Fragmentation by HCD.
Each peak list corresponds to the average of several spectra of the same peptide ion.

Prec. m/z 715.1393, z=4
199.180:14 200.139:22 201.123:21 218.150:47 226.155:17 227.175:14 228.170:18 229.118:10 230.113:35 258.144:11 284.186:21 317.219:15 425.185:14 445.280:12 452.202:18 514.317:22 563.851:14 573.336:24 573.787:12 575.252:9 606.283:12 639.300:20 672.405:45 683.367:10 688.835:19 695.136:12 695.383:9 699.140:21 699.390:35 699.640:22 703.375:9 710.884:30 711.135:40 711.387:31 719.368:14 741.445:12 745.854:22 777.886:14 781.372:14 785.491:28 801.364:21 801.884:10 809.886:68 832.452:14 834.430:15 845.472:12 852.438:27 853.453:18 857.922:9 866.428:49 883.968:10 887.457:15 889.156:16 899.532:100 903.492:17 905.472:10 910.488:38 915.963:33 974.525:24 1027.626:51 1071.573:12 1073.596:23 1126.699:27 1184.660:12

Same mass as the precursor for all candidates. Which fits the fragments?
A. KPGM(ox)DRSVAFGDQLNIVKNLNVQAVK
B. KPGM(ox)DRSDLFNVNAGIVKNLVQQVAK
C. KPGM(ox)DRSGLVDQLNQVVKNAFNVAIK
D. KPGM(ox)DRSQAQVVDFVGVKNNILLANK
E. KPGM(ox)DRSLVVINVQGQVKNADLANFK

Best fit: B
Compare the matched b and y ions: 6 for A, 22 for B, 3 for C, 11 for D and 2 for E.

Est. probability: 99%
Annotated peaks: 200.139 [y2-18], 201.123 [y2-17], 218.150 [y2], 226.155 [b2], 228.170 [int VK], 229.118 [int DL], 317.219 [y3], 445.280 [y4], 452.202 [b8^2+], 514.317 [y9^2+], 563.851 [y10^2+], 573.336 [y5], 639.300 [b11^2+], 672.405 [y6], 688.835 [b12^2+], 699.140 [p-64^4+], 699.390 [p-64^4+ isotope], 699.640 [p-64^4+ 2nd isotope], 710.884 [p-17^4+], 711.135 [p-17^4+ isotope], 711.387 [p-17^4+ 2nd isotope], 741.445 [y14^2+], 745.854 [b13^2+], 781.372 [b14^2+], 785.491 [y7], 809.886 [b15^2+], 857.922 [b16-17^2+], 866.428 [b16^2+], 899.532 [y8], 910.488 [y25^3+], 915.963 [b17^2+], 1027.626 [y9], 1126.699 [y10]